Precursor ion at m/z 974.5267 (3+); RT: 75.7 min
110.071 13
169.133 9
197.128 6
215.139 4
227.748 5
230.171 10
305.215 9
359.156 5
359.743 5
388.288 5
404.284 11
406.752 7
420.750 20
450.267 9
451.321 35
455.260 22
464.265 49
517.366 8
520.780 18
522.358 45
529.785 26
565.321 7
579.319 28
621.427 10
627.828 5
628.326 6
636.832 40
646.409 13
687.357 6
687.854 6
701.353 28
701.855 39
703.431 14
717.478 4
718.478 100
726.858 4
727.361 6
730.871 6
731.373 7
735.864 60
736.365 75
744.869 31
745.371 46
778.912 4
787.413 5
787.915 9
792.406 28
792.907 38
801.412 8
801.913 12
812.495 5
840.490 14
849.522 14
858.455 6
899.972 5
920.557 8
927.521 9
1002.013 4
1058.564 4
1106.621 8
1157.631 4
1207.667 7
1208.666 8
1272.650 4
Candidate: [+304.2071]-VIEGHSMVDESLITGEAMPVAK[+304.2071], 0.99
Modifications: a TMTpro tag on the N-terminus and a TMTpro tag on K22 | Error: +1.6 ppm | Bond coverage: 20 of 21 | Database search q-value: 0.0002 | From protein: Copper-transporting ATPase 1 (ATP7A, Q04656) | Species: Homo sapiens | Residues the ladder does not order: G15-E16
Annotated peaks: 718.478 = y4 | 736.365 = b11-18(2+) iso1 | 735.864 = b11-18(2+) | 464.265 = b6(2+) | 745.371 = b11(2+) iso1 | 522.358 = y2 | 636.832 = b9(2+) | 701.855 = b10(2+) iso1 | 792.907 = b12-18(2+) iso1 | 451.321 = y1 | 744.869 = b11(2+) | 701.353 = b10(2+) | 792.406 = b12-18(2+) | 579.319 = b8(2+) | 529.785 = b7(2+) | 455.260 = b6-18(2+) | 420.750 = b5(2+) | 520.780 = b7-18(2+) | 840.490 = b5 | 703.431 = b4 | 849.522 = y5 | 646.409 = b3 | 110.071 = H immonium | 801.913 = b12(2+) iso1 | 404.284 = b1 | 621.427 = y3 | 305.215 = cleaved tag | 927.521 = b6 | 169.133 = int. PV-28 | 1106.621 = y8 | 517.366 = b2 | 920.557 = y6 | 801.412 = b12(2+) | 1208.666 = y9 iso1 | 1207.667 = y9 | 628.326 = b9-18(2+) iso1 | 197.128 = int. PV | 627.828 = b9-18(2+) | 359.743 = y4(2+) | 812.495 = a5 | 359.156 = int. TGEA | 1058.564 = b7 | 1157.631 = b8 | 215.139 = int. IT | 1272.650 = b9

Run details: The sample originates from Homo sapiens. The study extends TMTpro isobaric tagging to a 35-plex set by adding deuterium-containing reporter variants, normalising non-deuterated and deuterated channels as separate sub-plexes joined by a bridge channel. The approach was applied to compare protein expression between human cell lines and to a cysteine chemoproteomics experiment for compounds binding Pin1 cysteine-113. Sample conditions: material: cells. The peptides come from proteins digested with trypsin. Fragmented using HCD.